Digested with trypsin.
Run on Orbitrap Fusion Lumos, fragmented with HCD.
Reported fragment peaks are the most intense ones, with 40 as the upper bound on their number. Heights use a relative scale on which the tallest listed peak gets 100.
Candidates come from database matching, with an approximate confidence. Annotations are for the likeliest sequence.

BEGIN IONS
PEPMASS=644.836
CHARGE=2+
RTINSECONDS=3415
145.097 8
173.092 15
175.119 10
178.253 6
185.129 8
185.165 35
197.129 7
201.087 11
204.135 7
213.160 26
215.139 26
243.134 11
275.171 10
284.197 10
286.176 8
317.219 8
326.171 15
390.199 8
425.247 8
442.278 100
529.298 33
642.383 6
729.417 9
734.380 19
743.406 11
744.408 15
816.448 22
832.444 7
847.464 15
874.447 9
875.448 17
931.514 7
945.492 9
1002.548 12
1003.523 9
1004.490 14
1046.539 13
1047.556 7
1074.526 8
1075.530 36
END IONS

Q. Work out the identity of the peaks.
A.
- 529.298: y5
- 215.139: a2
- 816.448: y8
- 326.171: b3-H2O
- 1046.539: y10
- 243.134: b2
- 729.417: y7
- 945.492: y9
- 317.219: y3
- 204.135: y2
- 642.383: y6

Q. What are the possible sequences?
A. ELTESSLPDIGK (confidence 99%)
Probable second peptide in the scan: VLAEMVSDPGIR [z=2] - y1 175.119, b2 213.160, b3 284.197, y4 442.278, y7 743.406, y8 874.447, y10 1074.526